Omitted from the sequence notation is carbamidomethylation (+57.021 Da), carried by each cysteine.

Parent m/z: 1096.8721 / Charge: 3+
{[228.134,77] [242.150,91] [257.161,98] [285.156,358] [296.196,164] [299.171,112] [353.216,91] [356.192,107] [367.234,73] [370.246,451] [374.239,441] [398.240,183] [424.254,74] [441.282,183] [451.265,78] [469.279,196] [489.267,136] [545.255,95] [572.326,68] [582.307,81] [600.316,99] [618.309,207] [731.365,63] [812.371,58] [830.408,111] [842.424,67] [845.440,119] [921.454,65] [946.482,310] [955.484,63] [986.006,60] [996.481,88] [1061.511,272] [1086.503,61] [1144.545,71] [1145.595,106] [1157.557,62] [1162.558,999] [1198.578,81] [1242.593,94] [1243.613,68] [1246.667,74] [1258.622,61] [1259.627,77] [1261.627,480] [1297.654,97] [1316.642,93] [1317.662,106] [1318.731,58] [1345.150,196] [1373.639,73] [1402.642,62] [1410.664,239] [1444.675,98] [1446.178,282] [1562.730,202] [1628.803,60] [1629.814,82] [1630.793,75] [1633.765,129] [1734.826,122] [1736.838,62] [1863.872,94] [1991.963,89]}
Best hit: AGVGIAMGNAQDIVKETADWVTDTNIEDGVAK 99%
Mods: none | Formula: C140H226N38O51S | Mass error: -1.1 ppm | Matched intensity: 76% | Neutral mass: 3287.594 Da
Assignments:
374.239 y4
489.267 y5 +D
618.309 y6 +E
845.440 y8 +NI
946.482 y9 +T
1061.511 y10 +D
1162.558 y11 +T
1261.627 y12 +V
1562.730 y14 +DW
1633.765 y15 +A
1734.826 y16 +T
1863.872 y17 +E
1991.963 y18 +K
996.481 y18²⁺
1259.627 y23²⁺
1316.642 y24²⁺ +N
1345.150 y25²⁺ +G
1410.664 y26²⁺ +M
1446.178 y27²⁺ +A
228.134 b3 +AGV
285.156 b4 +G
398.240 b5 +I
469.279 b6 +A
600.316 b7 +M
842.424 b10 +GNA
1198.578 b13 +QDI
1297.654 b14 +V
921.454 b19²⁺
1144.545 y11-H2O
1243.613 y12-H2O
451.265 b6-H2O
582.307 b7-H2O
257.161 a4
370.246 a5
441.282 a6
572.326 a7
242.150 internal-GIA

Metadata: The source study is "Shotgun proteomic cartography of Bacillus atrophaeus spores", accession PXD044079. The sample material stems from Bacillus atrophaeus ATCC 9372. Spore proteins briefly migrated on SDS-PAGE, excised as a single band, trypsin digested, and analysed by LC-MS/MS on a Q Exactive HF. Experimental condition: strain: ATCC 9372; material: spores; extract: SDS-PAGE single band, trypsin digest. Proteins were subjected to digestion with trypsin. Instrument of acquisition: Q Exactive HF.